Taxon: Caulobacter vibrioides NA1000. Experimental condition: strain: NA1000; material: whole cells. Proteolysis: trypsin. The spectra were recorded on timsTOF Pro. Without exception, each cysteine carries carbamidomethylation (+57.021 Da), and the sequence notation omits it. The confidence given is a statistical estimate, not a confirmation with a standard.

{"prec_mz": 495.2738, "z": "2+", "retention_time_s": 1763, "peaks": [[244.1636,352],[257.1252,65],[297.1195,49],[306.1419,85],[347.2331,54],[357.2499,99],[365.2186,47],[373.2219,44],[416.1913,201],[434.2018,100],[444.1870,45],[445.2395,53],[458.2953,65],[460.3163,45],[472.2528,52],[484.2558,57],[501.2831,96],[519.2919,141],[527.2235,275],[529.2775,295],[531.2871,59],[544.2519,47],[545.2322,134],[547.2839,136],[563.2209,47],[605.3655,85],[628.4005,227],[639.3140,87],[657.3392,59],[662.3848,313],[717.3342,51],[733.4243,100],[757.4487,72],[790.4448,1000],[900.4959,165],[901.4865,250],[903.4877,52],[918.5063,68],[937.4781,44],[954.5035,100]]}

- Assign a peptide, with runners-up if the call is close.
  AQGAGFTIPK [0.99]

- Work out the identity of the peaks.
  244.16 = y2, 357.25 = y3, 458.30 = y4, 605.37 = y5, 662.38 = y6, 733.42 = y7, 790.44 = y8, 918.51 = y9, 257.13 = b3, 900.50 = y9-18, 901.49 = y9-17, 306.14 = internal GFT

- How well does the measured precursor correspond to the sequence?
  Theory gives m/z 495.2744; the error is then -1.1 ppm.

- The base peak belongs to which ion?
  That peak, m/z 790.4448, is y8: the last 8 residues (GAGFTIPK), charge 1+.